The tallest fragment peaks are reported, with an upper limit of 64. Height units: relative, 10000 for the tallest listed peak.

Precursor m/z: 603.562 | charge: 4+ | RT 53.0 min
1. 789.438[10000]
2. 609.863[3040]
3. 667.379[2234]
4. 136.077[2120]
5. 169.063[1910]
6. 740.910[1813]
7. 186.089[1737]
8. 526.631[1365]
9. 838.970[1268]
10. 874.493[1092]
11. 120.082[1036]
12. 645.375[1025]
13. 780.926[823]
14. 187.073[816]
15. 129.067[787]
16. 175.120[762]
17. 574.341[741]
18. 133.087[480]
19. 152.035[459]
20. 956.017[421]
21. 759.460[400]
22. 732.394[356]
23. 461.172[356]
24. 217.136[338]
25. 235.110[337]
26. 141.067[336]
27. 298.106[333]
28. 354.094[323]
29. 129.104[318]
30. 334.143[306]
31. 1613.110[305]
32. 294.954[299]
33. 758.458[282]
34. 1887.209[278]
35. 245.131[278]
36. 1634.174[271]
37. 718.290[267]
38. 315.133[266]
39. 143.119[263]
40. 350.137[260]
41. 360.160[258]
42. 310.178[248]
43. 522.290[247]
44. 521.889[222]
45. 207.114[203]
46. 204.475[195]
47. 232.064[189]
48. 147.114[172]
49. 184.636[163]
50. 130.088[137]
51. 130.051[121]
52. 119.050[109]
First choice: GQEGEYAVPFDAVARSLGKNFR
Assignment confidence: 99%
PTMs: none
Theoretical neutral mass: 2410.2030 Da
Source protein: Docking protein 2 (DOK2, O60496)
Residues: 294-315
Order taken from the database: G1-Q2, G4-E5, V13-F21
Interpreted peaks:
mz,ion
120.082,imm F
136.077,imm Y
169.063,b_2-NH3
175.120,y_1
186.089,b_2
187.073,internal EG
207.114,internal YA-CO
217.136,internal PF-CO
235.110,internal YA
245.131,internal PF
298.106,b_3-NH3
315.133,b_3
334.143,internal FDA
350.137,internal GEY
360.160,internal PFD
526.631,y_14³⁺
574.341,y_10²⁺
609.863,y_11²⁺
667.379,y_12²⁺
732.394,y_13-NH3²⁺
740.910,y_13²⁺
780.926,y_14-NH3²⁺
789.438,y_14²⁺
838.970,y_15²⁺
874.493,y_16²⁺
956.017,y_17²⁺

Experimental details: This one is from Homo sapiens. Enzyme: trypsin. Ion dissociation was performed by HCD.